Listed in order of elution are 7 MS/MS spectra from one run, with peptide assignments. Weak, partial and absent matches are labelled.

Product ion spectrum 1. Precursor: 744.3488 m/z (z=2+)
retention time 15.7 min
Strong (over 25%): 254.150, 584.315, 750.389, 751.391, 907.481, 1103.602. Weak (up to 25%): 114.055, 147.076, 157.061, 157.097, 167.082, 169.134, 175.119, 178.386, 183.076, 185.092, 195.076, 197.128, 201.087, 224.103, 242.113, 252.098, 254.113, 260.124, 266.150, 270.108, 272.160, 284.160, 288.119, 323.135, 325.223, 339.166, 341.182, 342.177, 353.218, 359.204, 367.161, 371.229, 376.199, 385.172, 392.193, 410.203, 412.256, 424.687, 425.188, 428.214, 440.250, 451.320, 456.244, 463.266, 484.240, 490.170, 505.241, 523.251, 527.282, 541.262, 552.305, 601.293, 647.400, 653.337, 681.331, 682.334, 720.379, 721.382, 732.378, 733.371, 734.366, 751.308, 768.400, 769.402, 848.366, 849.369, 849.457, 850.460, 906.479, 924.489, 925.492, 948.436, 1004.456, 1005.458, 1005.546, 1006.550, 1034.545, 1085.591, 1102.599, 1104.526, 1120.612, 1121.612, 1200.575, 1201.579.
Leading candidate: (+42.01)-ASSPVGVPS(+79.97)PQPSR 0.99
Precursor mass error: +0.9 ppm; Protein match: Serine/threonine-protein kinase Sgk2 (Sgk2, Q9QZS5); Measured neutral mass: 1486.683 Da
Ions assigned: {"b1": 114.055, "y1": 175.119, "b2-H2O": 183.076, "b2": 201.087, "internal PVG": 254.150, "a3": 260.124, "internal SPV-H2O": 266.150, "b3-H2O": 270.108, "internal SPV": 284.160, "b3": 288.119, "internal SPVG": 341.182, "y3-NH3": 342.177, "internal PVGV": 353.218, "y3": 359.204, "b4-H2O": 367.161, "b4": 385.172, "internal PQPS": 410.203, "y7 2+": 424.687, "a5": 456.244, "b5": 484.240, "internal PS(+79.97)PQ": 490.170, "b6-H2O": 523.251, "b6": 541.262, "y5": 584.315, "y6-H3PO4": 653.337, "y7-H3PO4": 750.389, "y6": 751.308, "y7": 848.366, "y8-H3PO4": 849.457, "y9-H3PO4": 906.479, "y9": 1004.456, "y10-H3PO4": 1005.546, "y11-H3PO4": 1102.599, "y11": 1200.575}

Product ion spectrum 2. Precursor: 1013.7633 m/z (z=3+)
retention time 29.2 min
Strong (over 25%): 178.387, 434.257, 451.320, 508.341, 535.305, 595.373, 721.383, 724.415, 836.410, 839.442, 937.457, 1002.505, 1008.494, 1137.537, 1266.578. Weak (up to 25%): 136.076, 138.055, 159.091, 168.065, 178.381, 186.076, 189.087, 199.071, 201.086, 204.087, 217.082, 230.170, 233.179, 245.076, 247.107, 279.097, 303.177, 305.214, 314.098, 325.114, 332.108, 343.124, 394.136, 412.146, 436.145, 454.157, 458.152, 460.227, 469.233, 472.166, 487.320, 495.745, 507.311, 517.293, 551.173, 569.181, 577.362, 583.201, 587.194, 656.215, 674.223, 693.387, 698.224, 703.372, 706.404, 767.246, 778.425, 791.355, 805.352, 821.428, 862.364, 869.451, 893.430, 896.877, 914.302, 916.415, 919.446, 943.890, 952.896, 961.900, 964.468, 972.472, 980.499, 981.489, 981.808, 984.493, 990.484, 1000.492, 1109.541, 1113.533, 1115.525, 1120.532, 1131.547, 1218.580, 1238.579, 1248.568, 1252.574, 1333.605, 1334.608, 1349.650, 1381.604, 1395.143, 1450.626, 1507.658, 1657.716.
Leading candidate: (+304.21)-ETWDTAEEDS(+79.97)GTDSEYDESGK(+304.21) 0.65; else (+304.21)-ETWDTAEEDSGT(+79.97)DSEYDESGK(+304.21) 0.30
The doubt is over which residue is modified.
Protein match: Ubiquitin carboxyl-terminal hydrolase 47 (Usp47, Q8BY87); Measured neutral mass: 3038.268 Da
Ions assigned, taking the likeliest candidate: {"immonium Y": 136.076, "immonium W": 159.091, "internal DT-CO": 189.087, "internal DT-H2O": 199.071, "internal AE": 201.086, "internal DT": 217.082, "internal ED": 245.076, "internal YD": 279.097, "intact tag": 305.214, "internal DSE-H2O": 314.098, "internal DSE": 332.108, "b1": 434.257, "y1": 451.320, "a2": 507.311, "y2": 508.341, "b2-H2O": 517.293, "b2": 535.305, "y3-H2O": 577.362, "y3": 595.373, "a3": 693.387, "b3-H2O": 703.372, "y4-H2O": 706.404, "b3": 721.383, "y4": 724.415, "y5-H2O": 821.428, "b4": 836.410, "y5": 839.442, "b5-H2O": 919.446, "b5": 937.457, "a6": 980.499, "a6 iso1": 981.489, "y6-H2O": 984.493, "b6-H2O": 990.484, "y6": 1002.505, "b6": 1008.494, "a7": 1109.541, "y7-H2O": 1113.533, "y7": 1131.547, "b7": 1137.537, "y8": 1218.580, "a8": 1238.579, "b8-H2O": 1248.568, "b8": 1266.578, "y9": 1333.605, "y9 iso1": 1334.608, "b9": 1381.604, "b10-H3PO4": 1450.626, "b11-H3PO4": 1507.658}

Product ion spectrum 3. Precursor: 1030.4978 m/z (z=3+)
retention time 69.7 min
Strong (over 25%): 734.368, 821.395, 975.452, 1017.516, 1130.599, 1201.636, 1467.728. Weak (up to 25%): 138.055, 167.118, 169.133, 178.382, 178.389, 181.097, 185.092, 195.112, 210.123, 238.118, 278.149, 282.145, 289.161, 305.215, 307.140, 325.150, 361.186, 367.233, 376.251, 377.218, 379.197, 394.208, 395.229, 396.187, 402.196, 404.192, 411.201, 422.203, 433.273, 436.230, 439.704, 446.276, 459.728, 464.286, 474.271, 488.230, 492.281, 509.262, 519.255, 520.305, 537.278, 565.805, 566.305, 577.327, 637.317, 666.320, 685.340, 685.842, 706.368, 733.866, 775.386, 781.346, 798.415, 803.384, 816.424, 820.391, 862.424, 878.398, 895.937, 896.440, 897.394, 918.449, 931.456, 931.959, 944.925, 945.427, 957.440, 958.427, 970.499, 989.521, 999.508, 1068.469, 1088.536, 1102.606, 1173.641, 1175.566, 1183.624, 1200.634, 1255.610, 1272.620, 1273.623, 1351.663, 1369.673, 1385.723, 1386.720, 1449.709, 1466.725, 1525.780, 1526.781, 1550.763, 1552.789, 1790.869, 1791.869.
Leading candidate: (+304.21)-AGSGEDPVLAPSGT(+79.97)PPPSIPPDETFGGR 0.95
Precursor mass error: +0.0 ppm; Protein match: Proline-, glutamic acid- and leucine-rich protein 1 (Pelp1, Q9DBD5); Measured neutral mass: 3088.472 Da
Ions assigned: {"internal PP-CO": 167.118, "internal PS": 185.092, "internal PP": 195.112, "internal PPS": 282.145, "y3": 289.161, "intact tag": 305.215, "y6-NH3 2+": 325.150, "b1": 376.251, "internal PPPS": 379.197, "internal PPSI": 395.229, "b2": 433.273, "y4": 436.230, "y8 2+": 439.704, "y9 2+": 488.230, "internal PPPSI": 492.281, "b3": 520.305, "y5": 537.278, "b4": 577.327, "y6": 666.320, "y13 2+": 685.340, "y13 2+ iso1": 685.842, "b5": 706.368, "y14 2+": 733.866, "y14 2+ iso1": 734.368, "y15-H3PO4 2+": 775.386, "y7": 781.346, "b6-H2O": 803.384, "b6": 821.395, "y8": 878.398, "y18-H3PO4 2+": 895.937, "y18-H3PO4 2+ iso1": 896.440, "b7": 918.449, "y19-H3PO4 2+": 931.456, "y19-H3PO4 2+ iso1": 931.959, "y18 2+": 944.925, "y18 2+ iso1": 945.427, "y9-H2O": 957.440, "y9-NH3": 958.427, "y9": 975.452, "a8": 989.521, "b8-H2O": 999.508, "b8": 1017.516, "y10": 1088.536, "a9": 1102.606, "b9": 1130.599, "a10": 1173.641, "y11": 1175.566, "b10-H2O": 1183.624, "b10": 1201.636, "y12": 1272.620, "y12 iso1": 1273.623, "y13-H2O": 1351.663, "y13": 1369.673, "b12": 1385.723, "b12 iso1": 1386.720, "y14-NH3": 1449.709, "y14": 1466.725, "y14 iso1": 1467.728, "b14-H3PO4": 1525.780, "b14-H3PO4 iso1": 1526.781, "y18-H3PO4": 1790.869, "y18-H3PO4 iso1": 1791.869}

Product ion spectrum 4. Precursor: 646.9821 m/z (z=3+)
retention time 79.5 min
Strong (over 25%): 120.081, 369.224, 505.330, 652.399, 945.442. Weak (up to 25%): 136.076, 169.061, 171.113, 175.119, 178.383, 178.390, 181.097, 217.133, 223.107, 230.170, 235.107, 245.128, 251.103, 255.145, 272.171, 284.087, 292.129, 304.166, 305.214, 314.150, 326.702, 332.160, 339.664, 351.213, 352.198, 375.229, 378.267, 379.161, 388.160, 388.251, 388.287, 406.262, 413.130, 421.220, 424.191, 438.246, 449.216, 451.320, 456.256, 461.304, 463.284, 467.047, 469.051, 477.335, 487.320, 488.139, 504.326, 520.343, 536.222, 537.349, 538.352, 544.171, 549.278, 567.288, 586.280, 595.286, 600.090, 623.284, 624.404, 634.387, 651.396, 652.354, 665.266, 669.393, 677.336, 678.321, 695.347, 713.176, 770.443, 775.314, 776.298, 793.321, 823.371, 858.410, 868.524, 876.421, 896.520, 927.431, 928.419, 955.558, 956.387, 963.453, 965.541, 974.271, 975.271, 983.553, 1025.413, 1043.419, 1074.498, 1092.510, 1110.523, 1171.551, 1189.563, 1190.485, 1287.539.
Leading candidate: (+304.21)-TVFPFSYQES(+79.97)PPR 0.99
Precursor mass error: -0.2 ppm; Protein match: 5'-AMP-activated protein kinase subunit gamma-2 (Prkag2, Q91WG5); Measured neutral mass: 1937.924 Da
Ions assigned: {"immonium F": 120.081, "immonium Y": 136.076, "y1": 175.119, "internal FP-CO": 217.133, "internal SY-CO": 223.107, "internal FS": 235.107, "internal FP": 245.128, "internal SY": 251.103, "y2-NH3": 255.145, "y2": 272.171, "internal YQ": 292.129, "intact tag": 305.214, "internal PFS-H2O": 314.150, "internal PFS": 332.160, "y3-H2O": 351.213, "y3-NH3": 352.198, "y3": 369.224, "a1": 378.267, "internal SYQ": 379.161, "y6-H2O 2+": 388.160, "b1": 406.262, "y4-H3PO4": 438.246, "a2": 477.335, "b2-H2O": 487.320, "b2": 505.330, "y4": 536.222, "y5-H3PO4": 567.288, "y10-H3PO4 2+": 595.286, "internal PFSYQ": 623.284, "a3": 624.404, "b3-H2O": 634.387, "b3": 652.399, "y5": 665.266, "y6-H3PO4": 695.347, "y6-H2O": 775.314, "y6-NH3": 776.298, "y6": 793.321, "y7-H3PO4": 858.410, "a5": 868.524, "b5": 896.520, "y8-H3PO4": 945.442, "a6": 955.558, "y7": 956.387, "b6-H2O": 965.541, "b6": 983.553, "y8-H2O": 1025.413, "y8": 1043.419, "y9-H3PO4": 1092.510, "y10-H3PO4": 1189.563, "y9": 1190.485, "y10": 1287.539}

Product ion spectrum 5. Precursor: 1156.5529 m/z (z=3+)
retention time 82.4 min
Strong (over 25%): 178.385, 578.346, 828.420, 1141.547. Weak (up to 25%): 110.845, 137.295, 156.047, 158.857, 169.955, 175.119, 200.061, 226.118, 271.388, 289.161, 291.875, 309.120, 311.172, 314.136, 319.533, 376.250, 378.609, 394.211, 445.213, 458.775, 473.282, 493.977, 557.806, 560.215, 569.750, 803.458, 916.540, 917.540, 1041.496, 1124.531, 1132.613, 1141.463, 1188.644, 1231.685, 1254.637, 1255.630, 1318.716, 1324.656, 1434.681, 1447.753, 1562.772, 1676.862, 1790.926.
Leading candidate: (+304.21)-ATTPQLTDVSEDLDQQS(+79.97)LPSEPEEALNR 0.99
Precursor mass error: +1.6 ppm; Protein match: Reticulophagy regulator 2 (Retreg2, Q6NS82); Measured neutral mass: 3466.637 Da
Ions assigned: {"y1": 175.119, "internal PQ": 226.118, "y2": 289.161, "internal PSE": 314.136, "b1": 376.250, "y4": 473.282, "b3": 578.346, "b5": 803.458, "y7": 828.420, "b6": 916.540, "b8": 1132.613, "y10": 1141.547, "b9": 1231.685, "y11": 1254.637, "y11 iso1": 1255.630, "b10": 1318.716, "b11": 1447.753, "b12": 1562.772}

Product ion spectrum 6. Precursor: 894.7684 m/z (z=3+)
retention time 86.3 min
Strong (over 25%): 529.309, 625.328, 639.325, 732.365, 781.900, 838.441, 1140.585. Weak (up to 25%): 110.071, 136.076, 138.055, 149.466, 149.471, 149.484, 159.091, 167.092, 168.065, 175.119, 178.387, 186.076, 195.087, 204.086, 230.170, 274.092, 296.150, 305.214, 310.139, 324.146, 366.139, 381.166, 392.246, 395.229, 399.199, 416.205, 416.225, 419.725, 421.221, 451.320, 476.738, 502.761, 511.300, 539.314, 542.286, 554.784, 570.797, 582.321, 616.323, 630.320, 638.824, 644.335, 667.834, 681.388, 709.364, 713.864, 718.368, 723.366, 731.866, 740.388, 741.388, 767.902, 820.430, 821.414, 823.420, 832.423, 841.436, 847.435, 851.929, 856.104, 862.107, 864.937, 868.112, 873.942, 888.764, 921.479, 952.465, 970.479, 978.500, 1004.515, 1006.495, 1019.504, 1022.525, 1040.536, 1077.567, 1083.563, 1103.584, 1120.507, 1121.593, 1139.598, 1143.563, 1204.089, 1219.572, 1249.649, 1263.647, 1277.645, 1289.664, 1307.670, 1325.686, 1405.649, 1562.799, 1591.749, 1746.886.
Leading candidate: (+304.21)-SFGSGTELGHWVTT(+79.97)PPDIPGSR 0.99
Precursor mass error: +0.8 ppm; Protein match: Mitochondrial outer membrane protein SLC25A46 (Slc25a46, Q9CQS4); Measured neutral mass: 2681.283 Da
Ions assigned: {"immonium H": 110.071, "immonium W": 159.091, "internal GH-CO": 167.092, "y1": 175.119, "internal GH": 195.087, "internal HW-CO": 296.150, "intact tag": 305.214, "internal PPD": 310.139, "internal HW": 324.146, "internal GHW": 381.166, "b1": 392.246, "y4-NH3": 399.199, "y4": 416.225, "y8 2+": 419.725, "y5": 529.309, "b2": 539.314, "b10-H2O 2+": 630.320, "b10 2+": 639.325, "y6": 644.335, "b11 2+": 732.365, "b5": 740.388, "y7": 741.388, "b12 2+": 781.900, "y8-H2O": 820.430, "y8-NH3": 821.414, "b6-H2O": 823.420, "b13 2+": 832.423, "y8": 838.441, "b6": 841.436, "parent-H3PO4 3+": 862.107, "b14-H3PO4 2+": 873.942, "parent-H2O 3+": 888.764, "y9-H3PO4": 921.479, "b7-H2O": 952.465, "b7": 970.479, "y10-H3PO4": 1022.525, "b8": 1083.563, "y10": 1120.507, "y11-H3PO4": 1121.593, "b9": 1140.585, "y11": 1219.572, "a10": 1249.649, "b10": 1277.645, "y12-H3PO4": 1307.670, "y12": 1405.649, "b12": 1562.799, "b14-H3PO4": 1746.886}

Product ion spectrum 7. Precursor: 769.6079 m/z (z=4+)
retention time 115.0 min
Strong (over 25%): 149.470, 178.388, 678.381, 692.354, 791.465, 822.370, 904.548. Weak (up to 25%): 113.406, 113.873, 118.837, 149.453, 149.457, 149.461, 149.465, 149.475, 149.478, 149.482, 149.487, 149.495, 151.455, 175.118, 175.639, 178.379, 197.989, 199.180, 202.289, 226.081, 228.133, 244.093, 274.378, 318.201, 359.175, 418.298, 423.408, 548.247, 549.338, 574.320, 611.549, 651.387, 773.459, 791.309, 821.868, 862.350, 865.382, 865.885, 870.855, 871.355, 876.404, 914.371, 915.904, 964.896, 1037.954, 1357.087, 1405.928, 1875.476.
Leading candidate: (+304.21)-LMELLNETSPSSQETHDS(+79.97)PFC(+57.02)LR 0.95
Precursor mass error: -0.8 ppm; Measured neutral mass: 3074.402 Da
Ions assigned: {"y1": 175.118, "internal NE-H2O": 226.081, "internal LN": 228.133, "internal NE": 244.093, "b1": 418.298, "b2": 549.338, "b3": 678.381, "y5": 692.354, "b4-H2O": 773.459, "b4": 791.465, "y14-H3PO4 2+": 821.868, "y14-NH3 2+": 862.350, "y15-H3PO4 2+": 865.382, "y15-H3PO4 2+ iso1": 865.885, "y14 2+": 870.855, "y14 2+ iso1": 871.355, "y7-H3PO4": 876.404, "b5": 904.548, "y15 2+": 914.371, "y16-H3PO4 2+": 915.904, "y16 2+": 964.896}

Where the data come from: Organism(s): Mus musculus. The study asks which genetic factors drive protein phosphorylation across genetically diverse mice. Heart, kidney and liver from one male and one female mouse of each of 58 Collaborative Cross strains were profiled for proteins, phosphopeptides and transcripts. Phosphorylation QTL were mapped and mediation analysis identified kinases and other regulators. Each run is a TMT multiplex of many mice. Recorded for this sample: strain: Collaborative Cross strains (mixed in multiplex); material: kidney; treatment: fasted 6 hours; extract: Fe-NTA phosphopeptide enrichment; multiplexed samples: male and female mice of 58 Collaborative Cross strains plus pooled reference. Proteolysis: trypsin. Fragmentation was done with HCD.